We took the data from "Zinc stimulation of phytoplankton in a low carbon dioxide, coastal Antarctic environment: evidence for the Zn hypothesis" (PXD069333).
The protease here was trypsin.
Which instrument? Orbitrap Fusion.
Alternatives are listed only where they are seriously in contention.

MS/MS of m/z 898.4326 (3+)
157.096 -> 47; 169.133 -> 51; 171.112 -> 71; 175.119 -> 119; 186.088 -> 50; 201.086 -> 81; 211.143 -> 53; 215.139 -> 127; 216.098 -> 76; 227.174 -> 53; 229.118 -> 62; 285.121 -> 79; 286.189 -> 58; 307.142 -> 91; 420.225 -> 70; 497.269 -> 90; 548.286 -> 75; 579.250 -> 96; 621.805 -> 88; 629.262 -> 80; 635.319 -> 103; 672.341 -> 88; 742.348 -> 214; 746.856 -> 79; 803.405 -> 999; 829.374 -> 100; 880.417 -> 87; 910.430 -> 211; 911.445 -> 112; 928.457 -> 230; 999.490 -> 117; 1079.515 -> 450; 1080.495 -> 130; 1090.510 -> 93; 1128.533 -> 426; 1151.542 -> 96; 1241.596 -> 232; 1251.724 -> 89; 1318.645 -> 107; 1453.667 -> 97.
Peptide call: AYHEQLSVAEITNSAFEPASQLC(+57.02)K
Conf.: confident
Formula: C117H181N31O40S
Calculated monoisotopic mass: 2692.2803 Da
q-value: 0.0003
Observed mass: 2692.276 Da
Order not fixed by the main ion series: A1-Q5, T12-A15, F16-E17, P18-A19, C23-K24
Explained peaks: 803.405 is y7, 1079.515 is y9, 1128.533 is b10, 1241.596 is b11, 928.457 is b8, 742.348 is b6, 910.430 is b8-H2O, 215.139 is internal-IT, 999.490 is b9, 635.319 is y5, 829.374 is b7, 307.142 is y2, 497.269 is internal-PASQL, 201.086 is internal-AE, 629.262 is b5, 216.098 is internal-TN, 548.286 is y4, 171.112 is internal-VA, 420.225 is y3